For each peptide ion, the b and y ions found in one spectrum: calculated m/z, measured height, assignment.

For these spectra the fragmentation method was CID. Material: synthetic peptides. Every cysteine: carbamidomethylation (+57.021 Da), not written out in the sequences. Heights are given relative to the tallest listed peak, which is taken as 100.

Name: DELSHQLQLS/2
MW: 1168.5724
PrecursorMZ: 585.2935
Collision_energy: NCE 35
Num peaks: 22
219.134 7 y2
245.077 2 b2
347.193 3 y3
358.161 1 b3
363.201 1 y6^2
412.201 1 b7^2
445.193 1 b4
460.277 1 y4
463.259 2 y8^2
476.230 15 b8^2
527.780 1 y9^2
532.772 100 b9^2
582.252 1 b5
588.335 1 y5
710.310 1 b6
725.394 1 y6
812.426 2 y7
823.394 11 b7
925.510 2 y8
951.453 29 b8
1054.553 1 y9
1064.537 1 b9

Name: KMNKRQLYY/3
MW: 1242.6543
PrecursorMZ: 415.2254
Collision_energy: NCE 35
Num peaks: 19
182.081 51 y1
260.143 1 b2
329.694 1 b5^2
345.145 22 y2
374.186 1 b3
393.724 3 b6^2
450.266 11 b7^2
458.229 1 y3
492.767 11 y7^2
502.281 2 b4
531.797 100 b8^2
558.287 44 y8^2
586.287 1 y4
658.382 1 b5
742.388 1 y5
786.440 1 b6
870.483 1 y6
899.524 1 b7
984.526 1 y7

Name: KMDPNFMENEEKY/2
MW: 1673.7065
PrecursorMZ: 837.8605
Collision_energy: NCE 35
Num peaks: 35
260.143 1 b2
310.176 7 y2
367.171 1 b6^2
375.170 48 b3
406.177 1 y6^2
432.691 1 b7^2
439.219 7 y3
472.222 1 b4
497.212 1 b8^2
545.232 1 y8^2
554.234 1 b9^2
568.261 2 y4
586.265 4 b5
602.253 1 y9^2
618.755 5 b10^2
650.779 7 y10^2
682.304 12 y5
683.276 7 b11^2
708.293 2 y11^2
733.334 18 b6
747.324 10 b12^2
773.813 4 y12^2
811.347 9 y6
864.374 12 b7
942.387 12 y7
993.417 16 b8
1089.456 6 y8
1107.460 7 b9
1203.499 2 y9
1236.502 23 b10
1300.551 100 y10
1365.545 42 b11
1415.578 13 y11
1493.640 1 b12
1546.619 7 y12

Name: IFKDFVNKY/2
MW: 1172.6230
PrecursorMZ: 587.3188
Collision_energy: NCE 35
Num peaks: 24
182.081 8 y1
261.160 23 b2
262.147 1 y4^2
310.176 16 y2
326.179 1 b5^2
335.682 1 y5^2
375.713 3 b6^2
389.255 9 b3
393.195 1 y6^2
424.219 24 y3
432.734 1 b7^2
457.243 73 y7^2
496.782 30 b8^2
504.282 34 b4
523.287 16 y4
530.777 86 y8^2
651.350 16 b5
670.356 37 y5
750.419 51 b6
785.383 78 y6
864.461 35 b7
913.478 100 y7
992.556 18 b8
1060.546 15 y8

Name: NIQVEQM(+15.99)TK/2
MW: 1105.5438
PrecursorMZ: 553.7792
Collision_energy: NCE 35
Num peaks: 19
228.134 24 b2
248.160 3 y2
262.131 1 y4^2
326.652 1 y5^2
356.193 25 b3
376.186 1 y6^2
395.196 7 y3
440.216 35 y7^2
455.261 21 b4
496.758 12 y8^2
523.254 15 y4
584.304 8 b5
652.297 41 y5
712.362 4 b6
751.365 53 y6
859.398 4 b7
879.424 100 y7
960.445 7 b8
992.508 1 y8

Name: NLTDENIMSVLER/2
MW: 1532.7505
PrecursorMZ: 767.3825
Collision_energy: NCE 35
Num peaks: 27
228.134 7 b2
304.162 12 y2
329.182 6 b3
417.246 53 y3
424.239 1 y7^2
444.209 5 b4
481.260 1 y8^2
516.314 23 y4
573.251 12 b5
603.295 69 y10^2
603.346 69 y5
653.819 26 y11^2
687.294 9 b6
710.361 10 y12^2
734.387 100 y6
800.378 36 b7
847.471 18 y7
931.419 19 b8
961.514 24 y8
1018.451 7 b9
1090.556 19 y9
1117.519 14 b10
1205.583 38 y10
1230.604 9 b11
1306.631 65 y11
1359.646 6 b12
1419.715 1 y12

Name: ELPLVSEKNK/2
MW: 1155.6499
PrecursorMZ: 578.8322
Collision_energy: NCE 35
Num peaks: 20
243.134 3 b2
261.156 2 y2
340.187 1 b3
389.251 2 y3
409.243 1 y7^2
448.758 8 b8^2
453.271 1 b4
457.769 100 y8^2
505.779 1 b9^2
514.311 9 y9^2
518.293 2 y4
552.339 4 b5
605.325 12 y5
639.371 1 b6
704.394 8 y6
768.414 1 b7
817.478 2 y7
896.509 1 b8
914.531 20 y8
1010.552 1 b9